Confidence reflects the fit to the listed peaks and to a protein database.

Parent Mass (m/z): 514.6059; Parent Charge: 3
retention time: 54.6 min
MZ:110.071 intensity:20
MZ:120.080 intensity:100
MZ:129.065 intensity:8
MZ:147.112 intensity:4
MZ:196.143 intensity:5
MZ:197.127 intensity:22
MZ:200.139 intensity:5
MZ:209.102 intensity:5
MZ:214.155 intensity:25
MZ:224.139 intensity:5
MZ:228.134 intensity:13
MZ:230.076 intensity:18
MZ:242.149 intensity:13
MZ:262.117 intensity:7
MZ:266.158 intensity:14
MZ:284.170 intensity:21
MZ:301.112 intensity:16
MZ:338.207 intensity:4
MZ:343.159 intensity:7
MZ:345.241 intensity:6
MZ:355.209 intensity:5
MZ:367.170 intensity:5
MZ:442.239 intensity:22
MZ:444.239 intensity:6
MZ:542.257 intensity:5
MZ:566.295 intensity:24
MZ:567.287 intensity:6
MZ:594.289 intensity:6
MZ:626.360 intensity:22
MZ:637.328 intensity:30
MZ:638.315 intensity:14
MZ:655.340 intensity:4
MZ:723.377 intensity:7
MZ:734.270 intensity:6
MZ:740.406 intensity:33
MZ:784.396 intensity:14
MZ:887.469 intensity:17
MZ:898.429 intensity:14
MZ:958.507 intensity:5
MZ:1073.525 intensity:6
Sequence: QIINDAFNLASAHK (confidence 0.99)
PTMs: none
Molecular formula: C68H108N20O21
Monoisotopic mass: 1540.7998 Da
Share of listed intensity explained: 87%
Neutral mass: 1540.796 Da
Peak assignments: 147.11 y1, 284.17 y2, 355.21 y3, 442.24 y4, 626.36 y6, 740.41 y7, 887.47 y8, 444.24 y8++, 958.51 y9, 1073.53 y10, 594.29 y11++, 242.15 b2, 655.34 b6, 266.16 y2-H2O, 723.38 y7-NH3, 224.14 b2-H2O, 338.21 b3-NH3, 566.30 b5-H2O, 637.33 b6-H2O, 638.32 b6-NH3, 784.40 b7-H2O, 214.16 a2, 200.14 internal IN-CO, 209.10 internal AH, 228.13 internal IN, 230.08 internal ND, 262.12 internal FN, 301.11 internal NDA, 343.16 internal IND, 367.17 internal ASAH, 110.07 imm. H, 120.08 imm. F

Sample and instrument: Organism(s): Homo sapiens. Experimental condition: strain: HCA2-hTert; material: primary fibroblasts; genotype: wild type; treatment: heavy SILAC labeling (13C6 Arg, 13C6 Lys); time: 4 days of labeling; medium: SILAC MEM with 15% dialyzed FBS; setting: confluent quiescent culture; fraction: 6. Fragmentation by HCD.